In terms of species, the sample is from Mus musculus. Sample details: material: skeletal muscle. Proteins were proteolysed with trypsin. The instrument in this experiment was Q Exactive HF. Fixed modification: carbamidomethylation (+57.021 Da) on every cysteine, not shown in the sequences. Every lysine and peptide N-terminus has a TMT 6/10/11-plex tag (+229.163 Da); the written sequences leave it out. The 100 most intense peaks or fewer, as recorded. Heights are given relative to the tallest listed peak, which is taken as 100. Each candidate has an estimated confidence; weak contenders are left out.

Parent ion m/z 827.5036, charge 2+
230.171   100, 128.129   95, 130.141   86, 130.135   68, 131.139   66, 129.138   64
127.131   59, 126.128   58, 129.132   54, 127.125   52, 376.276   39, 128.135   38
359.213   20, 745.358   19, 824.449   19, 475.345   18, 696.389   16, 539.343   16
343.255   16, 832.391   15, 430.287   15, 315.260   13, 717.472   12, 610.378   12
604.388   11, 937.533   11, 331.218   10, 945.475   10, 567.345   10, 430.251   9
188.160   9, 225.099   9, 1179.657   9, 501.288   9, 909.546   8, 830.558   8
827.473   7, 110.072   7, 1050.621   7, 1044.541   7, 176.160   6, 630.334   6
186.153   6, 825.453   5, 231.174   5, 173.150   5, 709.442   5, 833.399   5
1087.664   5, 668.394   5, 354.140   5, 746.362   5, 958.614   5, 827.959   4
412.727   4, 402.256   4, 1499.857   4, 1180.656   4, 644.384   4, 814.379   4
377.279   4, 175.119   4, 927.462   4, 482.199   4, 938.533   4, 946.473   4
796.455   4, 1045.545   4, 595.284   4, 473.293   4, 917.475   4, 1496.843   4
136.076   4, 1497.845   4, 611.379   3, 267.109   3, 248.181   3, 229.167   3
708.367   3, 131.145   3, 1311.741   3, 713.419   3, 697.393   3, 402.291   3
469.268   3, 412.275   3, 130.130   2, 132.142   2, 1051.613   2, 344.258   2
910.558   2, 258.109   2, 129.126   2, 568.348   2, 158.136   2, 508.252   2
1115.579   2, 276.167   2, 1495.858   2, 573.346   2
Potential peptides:
1) LSHEQLLEVK | 99%
Calculated monoisotopic mass: 1652.9867 Da
Share of listed intensity explained: 79%
Bonds covered: 9 of 9
Species: Mus musculus
Measured neutral mass: 1652.993 Da
Stretches of unproven order: none
Peak assignments:
y1+ +K: 376.276
y2+ +V: 475.345
y3+ +E: 604.388
y4+ +L: 717.472
y5+ +L: 830.558
y6+ +Q: 958.614
y7+ +E: 1087.664
y9+ +SH: 1311.741
b1+ +L: 343.255
b2+ +S: 430.287
b3+ +H: 567.345
b4+ +E: 696.389
b5+ +Q: 824.449
b5++: 412.727
b6+ +L: 937.533
b6++: 469.268
b7+ +L: 1050.621
b8+ +E: 1179.657
b2-H2O+: 412.275
a1+: 315.260
a2+: 402.291
a4+: 668.394
a5+: 796.455
int(SH): 225.099
int(EQ): 258.109
int(HE): 267.109
int(SHE): 354.140
int(SHEQ): 482.199
int(HEQL): 508.252
immonium H: 110.072
cleaved tag: 230.171
tag reporter: 126.128
tag reporter: 127.125
tag reporter: 127.131
tag reporter: 128.129
tag reporter: 128.135
tag reporter: 129.126
tag reporter: 129.132
tag reporter: 129.138
tag reporter: 130.130
tag reporter: 130.135
tag reporter: 130.141
tag reporter: 131.139
tag reporter: 131.145
tag reporter isotope: 132.142
cleaved tag isotope: 231.174
b1+ isotope: 344.258
y1+ isotope: 377.279
b3+ isotope: 568.348
b4+ isotope: 697.393
b5+ isotope: 825.453
b6+ isotope: 938.533
b8+ isotope: 1180.656